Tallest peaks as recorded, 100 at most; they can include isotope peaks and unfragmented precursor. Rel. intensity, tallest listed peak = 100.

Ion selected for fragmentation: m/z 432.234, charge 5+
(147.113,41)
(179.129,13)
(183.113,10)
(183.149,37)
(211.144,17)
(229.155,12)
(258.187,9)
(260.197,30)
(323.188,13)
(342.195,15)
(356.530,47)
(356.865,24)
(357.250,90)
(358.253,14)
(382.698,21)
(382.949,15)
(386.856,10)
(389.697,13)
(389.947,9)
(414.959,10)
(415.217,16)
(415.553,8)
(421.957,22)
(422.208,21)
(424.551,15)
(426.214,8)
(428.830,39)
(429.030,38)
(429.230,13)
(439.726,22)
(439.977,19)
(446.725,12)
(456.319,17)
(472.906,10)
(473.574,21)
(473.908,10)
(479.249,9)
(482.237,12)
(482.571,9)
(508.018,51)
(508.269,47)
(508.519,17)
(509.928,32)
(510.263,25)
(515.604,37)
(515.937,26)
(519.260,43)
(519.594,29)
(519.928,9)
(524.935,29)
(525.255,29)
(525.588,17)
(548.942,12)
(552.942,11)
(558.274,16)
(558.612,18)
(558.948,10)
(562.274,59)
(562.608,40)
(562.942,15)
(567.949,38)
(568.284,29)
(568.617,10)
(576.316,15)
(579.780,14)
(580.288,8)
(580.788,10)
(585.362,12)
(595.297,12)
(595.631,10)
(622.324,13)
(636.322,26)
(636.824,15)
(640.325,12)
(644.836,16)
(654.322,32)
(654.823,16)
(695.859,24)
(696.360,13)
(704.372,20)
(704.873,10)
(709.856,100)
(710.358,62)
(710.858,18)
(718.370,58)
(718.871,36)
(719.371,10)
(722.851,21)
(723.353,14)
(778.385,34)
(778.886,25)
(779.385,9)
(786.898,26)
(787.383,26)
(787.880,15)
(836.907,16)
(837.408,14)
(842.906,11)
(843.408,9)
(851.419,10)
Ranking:
1. KMTMRERNQIFHEVPLK (99%)
Mods: none; Calculated mass: 2156.1347 Da; Share of listed intensity explained: 41%; Protein's organism: Homo sapiens
Ion assignments:
147.11  y(1)
179.13  y(3)²⁺
260.20  y(2)
357.25  y(3)
358.25  y(3) M+1
428.83  prec-NH3⁵⁺
429.03  prec-NH3⁵⁺ M+1
429.23  prec-NH3⁵⁺ M+2
456.32  y(4)
479.25  b(11)³⁺
524.94  b(12)³⁺
567.95  b(13)³⁺
568.28  b(13)³⁺ M+1
568.62  b(13)³⁺ M+2
579.78  b(9)-NH3²⁺
585.36  y(5)
636.32  b(10)-NH3²⁺
636.82  b(10)-NH3²⁺ M+1
644.84  b(10)²⁺
709.86  b(11)-NH3²⁺
710.36  b(11)-NH3²⁺ M+1
710.86  b(11)-NH3²⁺ M+2
718.37  b(11)²⁺
718.87  b(11)²⁺ M+1
719.37  b(11)²⁺ M+2
778.39  b(12)-NH3²⁺
778.89  b(12)-NH3²⁺ M+1
779.39  b(12)-NH3²⁺ M+2
786.90  b(12)²⁺
842.91  b(13)-NH3²⁺
843.41  b(13)-NH3²⁺ M+1
851.42  b(13)²⁺

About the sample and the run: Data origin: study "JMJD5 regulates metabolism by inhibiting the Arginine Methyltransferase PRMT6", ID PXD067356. Species in the dataset: Homo sapiens and Mus musculus. Sample conditions: genotype: JMJD5 catalytically dead mutant. Enzymatic digestion was performed using trypsin. How were the spectra acquired? On Orbitrap Fusion Lumos, using HCD.